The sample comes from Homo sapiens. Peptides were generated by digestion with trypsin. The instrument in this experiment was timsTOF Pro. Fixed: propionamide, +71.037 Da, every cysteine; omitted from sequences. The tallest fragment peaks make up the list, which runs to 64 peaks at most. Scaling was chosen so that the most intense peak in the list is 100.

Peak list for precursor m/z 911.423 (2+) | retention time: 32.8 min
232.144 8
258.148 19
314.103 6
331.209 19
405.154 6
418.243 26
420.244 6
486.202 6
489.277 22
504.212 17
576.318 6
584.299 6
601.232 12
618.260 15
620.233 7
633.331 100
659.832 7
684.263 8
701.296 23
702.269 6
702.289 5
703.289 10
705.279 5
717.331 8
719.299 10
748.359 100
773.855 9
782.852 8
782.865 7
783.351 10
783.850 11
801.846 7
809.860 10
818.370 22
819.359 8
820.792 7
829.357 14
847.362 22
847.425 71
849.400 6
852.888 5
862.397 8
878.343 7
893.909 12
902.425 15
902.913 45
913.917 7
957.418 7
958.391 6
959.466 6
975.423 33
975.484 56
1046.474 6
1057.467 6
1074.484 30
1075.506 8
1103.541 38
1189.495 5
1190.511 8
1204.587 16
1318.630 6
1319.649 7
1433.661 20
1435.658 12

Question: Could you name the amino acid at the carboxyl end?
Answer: The residue is arginine (R).

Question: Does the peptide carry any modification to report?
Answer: No, none.

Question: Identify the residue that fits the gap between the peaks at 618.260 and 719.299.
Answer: The distance between the peaks is 101.039, which fits the residue mass of threonine (T), 101.048.

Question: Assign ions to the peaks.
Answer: {"633.331": "y7", "748.359": "y8", "847.425": "y9", "975.484": "y10", "902.913": "prec-17^2", "1103.541": "y11", "975.423": "b9", "1074.484": "b10", "418.243": "y4", "701.296": "b7-18", "818.370": "y16^2", "847.362": "b8", "489.277": "y5", "1433.661": "y14", "331.209": "y3", "258.148": "b3", "504.212": "b5", "1204.587": "y12", "902.425": "prec-18^2", "618.260": "b6", "829.357": "b8-18", "601.232": "b6-17", "783.850": "y15^2 13C2", "809.860": "y16-17^2", "719.299": "b7", "783.351": "y15^2 13C", "773.855": "y15-18^2", "717.331": "y14^2", "782.852": "y15^2", "232.144": "y2", "957.418": "b9-18", "659.832": "y13^2", "702.269": "b7-17", "576.318": "y6", "1318.630": "y13", "486.202": "b5-18", "958.391": "b9-17", "1057.467": "b10-17", "1189.495": "b11", "852.888": "y17-18^2"}

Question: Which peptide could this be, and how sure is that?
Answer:
1) VSAMDNTQQVDGSASVGR (very strong)

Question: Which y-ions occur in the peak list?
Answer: y2, y3, y4, y5, y6, y7, y8, y9, y10, y11, y12, y13, y14, y15 and y16.

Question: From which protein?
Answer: Band 4.1-like protein 1 (EPB41L1, Q9H4G0), residues 721 to 738.

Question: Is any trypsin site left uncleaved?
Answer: Zero.